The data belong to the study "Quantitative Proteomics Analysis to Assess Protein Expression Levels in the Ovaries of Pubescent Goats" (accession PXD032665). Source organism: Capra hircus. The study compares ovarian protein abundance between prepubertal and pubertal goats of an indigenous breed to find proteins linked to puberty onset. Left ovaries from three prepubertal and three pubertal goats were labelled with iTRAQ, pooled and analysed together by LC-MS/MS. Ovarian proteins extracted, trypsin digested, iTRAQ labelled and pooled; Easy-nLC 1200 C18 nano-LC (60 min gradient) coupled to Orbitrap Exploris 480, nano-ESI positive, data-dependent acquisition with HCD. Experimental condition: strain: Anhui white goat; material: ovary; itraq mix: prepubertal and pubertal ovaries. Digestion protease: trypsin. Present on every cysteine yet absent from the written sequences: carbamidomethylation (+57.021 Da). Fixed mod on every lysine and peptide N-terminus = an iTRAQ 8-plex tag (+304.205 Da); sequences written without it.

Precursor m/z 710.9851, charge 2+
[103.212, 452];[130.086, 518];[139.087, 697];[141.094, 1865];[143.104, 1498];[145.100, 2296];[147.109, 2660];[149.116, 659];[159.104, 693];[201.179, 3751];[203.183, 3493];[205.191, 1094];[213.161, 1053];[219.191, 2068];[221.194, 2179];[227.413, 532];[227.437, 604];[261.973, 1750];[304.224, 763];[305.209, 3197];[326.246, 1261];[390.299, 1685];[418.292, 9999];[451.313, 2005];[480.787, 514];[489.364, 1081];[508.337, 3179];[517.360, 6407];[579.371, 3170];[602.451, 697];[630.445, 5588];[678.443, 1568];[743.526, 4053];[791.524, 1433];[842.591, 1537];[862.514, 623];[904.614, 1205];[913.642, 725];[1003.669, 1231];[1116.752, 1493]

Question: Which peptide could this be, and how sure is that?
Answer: LVLLVAGK [0.99]

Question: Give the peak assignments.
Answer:
y1	451.313
y2	508.337
y3	579.371
y4	678.443
y5	791.524
y6	904.614
y7	1003.669
b1	418.292
b2	517.360
b3	630.445
b4	743.526
b5	842.591
b6	913.642
a1	390.299
a2	489.364
a3	602.451
whole tag	305.209